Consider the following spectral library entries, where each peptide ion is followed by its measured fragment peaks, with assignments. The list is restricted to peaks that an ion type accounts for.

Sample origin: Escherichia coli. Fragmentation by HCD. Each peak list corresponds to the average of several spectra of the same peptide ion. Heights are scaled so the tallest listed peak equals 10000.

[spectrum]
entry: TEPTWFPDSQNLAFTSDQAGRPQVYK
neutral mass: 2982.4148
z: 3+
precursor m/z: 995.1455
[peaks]
1567.791 2827 <y14>
1496.749 2757 <y13>
1349.686 3021 <y12>
1248.633 2155 <y11>
1185.589 3421 <y21++ isotope>
1185.080 2123 <y21++>
1161.591 1040 <y10>
1112.049 10000 <y20++ isotope>
1111.556 6735 <y20++>
1103.530 1582 <y20-NH3++ isotope>
1103.042 1008 <y20-NH3++>
1046.572 2865 <y9>
918.505 1447 <y8>
847.476 1560 <y7>
655.307 1941 <internal PDSQNL>
634.358 2578 <y5>
615.281 1321 <b5>
597.267 1655 <b5-H2O>
542.222 1547 <internal PDSQN>
428.177 1592 <internal PDSQ>
411.188 1203 <b4-H2O>
385.189 4469 <internal PTW>
367.177 5839 <internal PTW-H2O>
310.177 1556 <y2>
231.097 2600 <b2>
213.087 1282 <b2-H2O>
203.103 3580 <a2>
159.092 9303 <immonium W>
147.113 2251 <y1>
136.076 2842 <immonium Y>
130.087 1156 <y1-NH3>
129.103 4522 <y1-H2O>
120.081 2583 <immonium F>
Match confidence: 0.99

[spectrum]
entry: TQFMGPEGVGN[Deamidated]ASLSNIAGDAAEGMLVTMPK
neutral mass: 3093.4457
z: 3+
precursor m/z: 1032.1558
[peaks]
1617.797 778 <y16>
1591.709 1504 <b16>
1503.755 1011 <y15>
1477.668 771 <b15>
1459.665 763 <b15-H2O>
1319.634 10000 <y13>
1277.549 1288 <b13>
1262.613 2359 <y12>
1259.535 1434 <b13-H2O>
1190.513 2156 <b12>
1172.513 826 <b12-H2O>
1147.586 4527 <y11>
1076.548 6362 <y10>
1005.510 5883 <y9>
1004.450 1584 <b10>
998.463 821 <y30+++>
986.446 808 <b10-H2O>
947.425 6681 <b9>
929.416 2424 <b9-H2O>
919.439 999 <a9>
876.470 7904 <y8>
848.358 1236 <b8>
819.454 1509 <y7>
791.337 1580 <b7>
688.409 1995 <y6>
575.323 2711 <y5>
565.243 1613 <b5>
547.233 749 <b5-H2O>
508.222 2092 <b4>
480.230 688 <a4>
476.254 4806 <y4>
377.182 6915 <b3>
375.206 3785 <y3>
244.166 9048 <y2>
230.114 6213 <b2>
228.134 1344 <internal NI>
226.155 1104 <y2-H2O>
Match confidence: 0.99